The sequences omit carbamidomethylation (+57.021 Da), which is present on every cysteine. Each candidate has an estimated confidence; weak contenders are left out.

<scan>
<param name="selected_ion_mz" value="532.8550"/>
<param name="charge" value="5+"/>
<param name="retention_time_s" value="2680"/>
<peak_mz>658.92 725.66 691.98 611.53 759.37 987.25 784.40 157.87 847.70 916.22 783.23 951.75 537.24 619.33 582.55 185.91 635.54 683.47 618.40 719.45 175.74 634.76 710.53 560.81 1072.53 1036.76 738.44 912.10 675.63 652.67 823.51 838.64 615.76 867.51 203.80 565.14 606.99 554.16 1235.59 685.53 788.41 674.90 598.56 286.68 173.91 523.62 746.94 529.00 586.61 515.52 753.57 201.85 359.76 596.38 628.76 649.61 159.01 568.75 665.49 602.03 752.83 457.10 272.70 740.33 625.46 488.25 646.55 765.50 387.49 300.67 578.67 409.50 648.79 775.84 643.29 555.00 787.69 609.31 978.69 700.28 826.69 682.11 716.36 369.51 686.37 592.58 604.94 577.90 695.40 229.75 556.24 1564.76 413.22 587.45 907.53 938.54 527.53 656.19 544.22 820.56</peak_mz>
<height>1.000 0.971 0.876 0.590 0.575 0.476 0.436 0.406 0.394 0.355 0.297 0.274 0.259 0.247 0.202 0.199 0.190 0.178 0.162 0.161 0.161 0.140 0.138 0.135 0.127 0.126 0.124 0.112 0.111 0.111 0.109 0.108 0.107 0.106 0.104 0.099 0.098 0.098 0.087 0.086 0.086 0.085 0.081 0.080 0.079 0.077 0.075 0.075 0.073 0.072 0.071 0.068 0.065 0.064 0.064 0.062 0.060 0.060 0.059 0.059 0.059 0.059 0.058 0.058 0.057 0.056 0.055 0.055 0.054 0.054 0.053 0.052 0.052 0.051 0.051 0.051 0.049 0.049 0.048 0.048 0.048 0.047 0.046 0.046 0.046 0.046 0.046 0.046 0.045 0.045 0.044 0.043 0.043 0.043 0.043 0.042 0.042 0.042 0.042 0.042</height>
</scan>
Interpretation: ALDSTTVAAHESEIYCKTCYGRK
Est. probability: 99%
Elemental formula: C112H178N32O39S2; Theoretical neutral mass: 2659.2370 Da; Mass error: +0.6 ppm; Cleavages seen: 13 of 22; Protein match: Cysteine and glycine-rich protein 3 (CSRP3, A0A6J0SQ70); Observed mass: 2659.239 Da
Explained peaks:
- 759.37: b8+
- 987.25: y16++
- 784.40: y6+
- 847.70: y13++
- 916.22: y14++
- 783.23: y12++
- 951.75: y15++
- 683.47: y5+
- 618.40: y9++
- 634.76: y15+++
- 1072.53: y8+
- 1036.76: y17++
- 1235.59: y9+
- 674.90: y10++
- 488.25: b5+
- 592.58: b12++
- 1564.76: y12+

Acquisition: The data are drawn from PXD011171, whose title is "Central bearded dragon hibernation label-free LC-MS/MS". Biological source: Pogona vitticeps. Tissue homogenized in RIPA buffer with protease inhibitors, trypsin digestion, nanoLC C18 60 min gradient, Orbitrap Fusion Lumos positive DDA, HCD with ion-trap MS2, label-free quantification, Mascot search. Protease used: trypsin. MS/MS acquired on Orbitrap Fusion Lumos. Fragment masses are of low resolution, good to about 0.5 m/z.